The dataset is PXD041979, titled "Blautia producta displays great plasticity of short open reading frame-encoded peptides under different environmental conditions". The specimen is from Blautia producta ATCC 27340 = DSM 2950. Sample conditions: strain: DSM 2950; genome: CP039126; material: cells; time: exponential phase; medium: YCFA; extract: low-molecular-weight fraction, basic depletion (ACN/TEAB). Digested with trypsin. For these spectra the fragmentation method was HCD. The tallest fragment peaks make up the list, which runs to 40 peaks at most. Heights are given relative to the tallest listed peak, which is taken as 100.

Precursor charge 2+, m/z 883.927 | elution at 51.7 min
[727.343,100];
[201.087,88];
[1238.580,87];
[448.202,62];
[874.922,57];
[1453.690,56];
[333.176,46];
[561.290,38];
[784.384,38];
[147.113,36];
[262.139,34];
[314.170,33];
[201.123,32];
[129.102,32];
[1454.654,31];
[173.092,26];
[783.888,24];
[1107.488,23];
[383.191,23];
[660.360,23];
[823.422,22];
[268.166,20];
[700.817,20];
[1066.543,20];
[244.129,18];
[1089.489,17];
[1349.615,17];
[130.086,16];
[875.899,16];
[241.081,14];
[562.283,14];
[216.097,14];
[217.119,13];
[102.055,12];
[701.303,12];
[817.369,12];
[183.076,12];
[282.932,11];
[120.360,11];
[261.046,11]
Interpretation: EAISQGDDKYVIDADK (99%)
Modified residues: none
Monoisotopic mass: 1765.8370 Da
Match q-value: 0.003
From protein: Ferredoxin (GXM18_22610, A0ABX6JHA4)
Location: 22-37
Taxon: Blautia producta
Neutral mass: 1765.839 Da
Peptide ends: one end was not made by the enzyme
Order not fixed by the main ion series: E1-A2, S4-Q5, G6-D7, D8-K9
Marked peaks: 147.113 [y1], 262.139 [y2], 333.176 [y3], 448.202 [y4], 561.290 [y5], 660.360 [y6], 823.422 [y7], 1066.543 [y9], 1238.580 [y11], 1453.690 [y13], 727.343 [y13(2+)], 783.888 [y14(2+)], 201.087 [b2], 314.170 [b3], 701.303 [b7], 1107.488 [b10], 129.102 [y1-18], 130.086 [y1-17], 244.129 [y2-18], 1349.615 [y12-17], 183.076 [b2-18], 383.191 [b4-18], 1089.489 [b10-18], 102.055 [a1], 173.092 [a2], 874.922 [prec-18(2+)], 201.123 [int. IS], 216.097 [int. SQ], 784.384 [y14(2+) M+1]